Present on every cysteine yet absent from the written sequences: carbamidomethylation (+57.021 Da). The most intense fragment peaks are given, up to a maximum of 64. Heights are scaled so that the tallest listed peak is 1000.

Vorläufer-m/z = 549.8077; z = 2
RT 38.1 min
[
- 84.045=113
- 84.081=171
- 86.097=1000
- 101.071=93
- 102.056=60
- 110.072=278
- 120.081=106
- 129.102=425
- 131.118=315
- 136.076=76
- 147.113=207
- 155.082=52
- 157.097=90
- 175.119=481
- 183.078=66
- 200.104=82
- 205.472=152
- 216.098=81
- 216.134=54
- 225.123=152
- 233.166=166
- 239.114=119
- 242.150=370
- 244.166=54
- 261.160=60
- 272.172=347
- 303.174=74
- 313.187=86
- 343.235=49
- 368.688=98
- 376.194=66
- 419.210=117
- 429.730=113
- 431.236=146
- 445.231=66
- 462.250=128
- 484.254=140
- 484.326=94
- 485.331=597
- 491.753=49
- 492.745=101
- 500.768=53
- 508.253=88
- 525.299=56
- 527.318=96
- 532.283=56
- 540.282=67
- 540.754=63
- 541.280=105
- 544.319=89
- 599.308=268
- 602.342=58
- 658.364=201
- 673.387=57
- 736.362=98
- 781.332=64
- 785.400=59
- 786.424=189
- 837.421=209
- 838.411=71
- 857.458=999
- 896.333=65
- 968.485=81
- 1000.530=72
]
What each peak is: 84.045 Imm-Q-NH3; 86.097 Imm-L/I; 101.071 Imm-Q; 175.119 y1; 225.123 b2-NH3; 242.150 b2; 303.174 y2; 313.187 b3; 431.236 y3; 484.254 internal QNIQ; 544.319 y4; 658.364 y5; 786.424 y6; 857.458 y7; 968.485 y8-NH3
Potential peptides:
1) LQAQNIQQR 99%
Chemical formula: C45H79N17O15
Calculated monoisotopic mass: 1097.5942 Da
Error: +6.1 ppm
Matched intensity: 41%
Bonds covered: 7 of 8
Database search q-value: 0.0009
Protein: Protein TASOR (TASOR, Q9UK61)
Neutral mass: 1097.601 Da
Order taken from the database: L1-Q2

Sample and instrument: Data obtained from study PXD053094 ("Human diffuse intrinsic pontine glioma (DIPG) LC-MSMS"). The sample was sourced from Homo sapiens. Sample details: material: anti-Flag immunoprecipitate from whole-cell lysate; extract: Flag affinity pull-down, SDS-PAGE gel bands. The peptides result from digestion with trypsin. Instrument: Q Exactive HF; fragmentation: HCD.